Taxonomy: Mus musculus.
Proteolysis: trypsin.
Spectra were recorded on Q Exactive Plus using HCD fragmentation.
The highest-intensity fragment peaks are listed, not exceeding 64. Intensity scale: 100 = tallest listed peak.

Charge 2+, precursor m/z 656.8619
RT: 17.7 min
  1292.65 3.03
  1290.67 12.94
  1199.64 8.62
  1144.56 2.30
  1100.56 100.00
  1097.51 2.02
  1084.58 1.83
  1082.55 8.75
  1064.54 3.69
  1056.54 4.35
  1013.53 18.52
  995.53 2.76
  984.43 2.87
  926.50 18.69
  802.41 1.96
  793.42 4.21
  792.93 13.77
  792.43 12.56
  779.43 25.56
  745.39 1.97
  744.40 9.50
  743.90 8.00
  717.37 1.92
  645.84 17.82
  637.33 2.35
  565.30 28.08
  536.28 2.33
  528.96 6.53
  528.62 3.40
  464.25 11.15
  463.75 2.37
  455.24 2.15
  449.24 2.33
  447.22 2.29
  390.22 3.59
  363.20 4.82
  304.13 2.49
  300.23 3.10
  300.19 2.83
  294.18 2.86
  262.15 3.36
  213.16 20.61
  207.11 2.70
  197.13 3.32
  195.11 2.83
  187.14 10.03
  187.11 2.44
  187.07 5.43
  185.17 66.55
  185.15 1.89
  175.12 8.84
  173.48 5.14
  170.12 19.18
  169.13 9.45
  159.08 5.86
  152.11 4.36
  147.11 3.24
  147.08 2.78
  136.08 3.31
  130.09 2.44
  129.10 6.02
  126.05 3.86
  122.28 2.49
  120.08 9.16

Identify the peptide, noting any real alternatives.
{"IVSSFK[hydroxyisobutyryl]TTTSR": 0.90}

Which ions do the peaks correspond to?
120.08 = F immonium, 175.12 = y1, 185.17 = a2, 187.11 = VS internal, 213.16 = b2, 262.15 = y2, 300.19 = b3, 363.20 = y3, 390.22 = y6^2+, 447.22 = y4-NH3, 449.24 = SFK[hydroxyisobutyryl] internal, 455.24 = y7-NH3^2+, 463.75 = y7^2+, 464.25 = y4, 565.30 = y5, 779.43 = y6, 926.50 = y7, 1013.53 = y8, 1082.55 = y9-H2O, 1100.56 = y9, 1199.64 = y10